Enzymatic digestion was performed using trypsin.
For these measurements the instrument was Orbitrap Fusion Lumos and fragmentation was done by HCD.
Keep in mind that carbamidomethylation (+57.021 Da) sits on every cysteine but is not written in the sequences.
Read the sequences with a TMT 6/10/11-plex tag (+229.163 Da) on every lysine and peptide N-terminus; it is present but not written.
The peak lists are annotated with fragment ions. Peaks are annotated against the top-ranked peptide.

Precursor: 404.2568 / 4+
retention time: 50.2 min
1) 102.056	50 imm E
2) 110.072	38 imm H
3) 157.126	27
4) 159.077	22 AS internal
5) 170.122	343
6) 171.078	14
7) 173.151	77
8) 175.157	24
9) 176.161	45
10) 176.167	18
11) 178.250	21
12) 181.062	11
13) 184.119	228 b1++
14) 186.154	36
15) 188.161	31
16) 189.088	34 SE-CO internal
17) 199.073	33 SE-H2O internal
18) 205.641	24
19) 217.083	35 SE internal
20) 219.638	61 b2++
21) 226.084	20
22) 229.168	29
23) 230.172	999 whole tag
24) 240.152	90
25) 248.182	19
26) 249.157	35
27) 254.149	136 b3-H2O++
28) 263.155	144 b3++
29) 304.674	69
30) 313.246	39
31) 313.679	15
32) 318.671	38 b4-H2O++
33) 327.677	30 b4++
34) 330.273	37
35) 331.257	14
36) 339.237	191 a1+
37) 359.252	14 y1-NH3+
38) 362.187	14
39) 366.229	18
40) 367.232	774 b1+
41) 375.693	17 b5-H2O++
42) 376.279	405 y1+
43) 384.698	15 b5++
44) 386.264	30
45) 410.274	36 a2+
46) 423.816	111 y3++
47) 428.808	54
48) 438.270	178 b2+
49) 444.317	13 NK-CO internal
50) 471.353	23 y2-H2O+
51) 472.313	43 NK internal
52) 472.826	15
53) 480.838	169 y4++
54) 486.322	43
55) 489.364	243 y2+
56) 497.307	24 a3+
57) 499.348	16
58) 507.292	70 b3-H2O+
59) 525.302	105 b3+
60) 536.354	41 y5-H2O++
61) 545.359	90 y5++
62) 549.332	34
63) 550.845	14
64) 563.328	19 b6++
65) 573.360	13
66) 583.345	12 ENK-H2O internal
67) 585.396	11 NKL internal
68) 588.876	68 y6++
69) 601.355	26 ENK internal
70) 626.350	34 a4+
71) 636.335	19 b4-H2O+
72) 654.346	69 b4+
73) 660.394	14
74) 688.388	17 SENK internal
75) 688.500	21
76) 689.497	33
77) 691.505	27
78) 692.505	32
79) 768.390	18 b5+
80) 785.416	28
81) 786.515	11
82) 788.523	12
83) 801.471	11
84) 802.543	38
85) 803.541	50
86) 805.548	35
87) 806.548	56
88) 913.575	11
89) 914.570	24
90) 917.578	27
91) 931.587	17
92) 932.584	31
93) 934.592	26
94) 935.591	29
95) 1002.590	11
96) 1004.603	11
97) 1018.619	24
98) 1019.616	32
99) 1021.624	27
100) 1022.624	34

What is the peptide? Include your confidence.
HASENKLK (99%)

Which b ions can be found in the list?
b1, b2, b3, b4, b5 and b6.

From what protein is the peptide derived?
Glyceraldehyde-3-phosphate dehydrogenase (Dhaf_2781, B8FX86), residues 263 to 270.

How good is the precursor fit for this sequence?
The computed m/z is 404.2540; the error is therefore +6.9 ppm.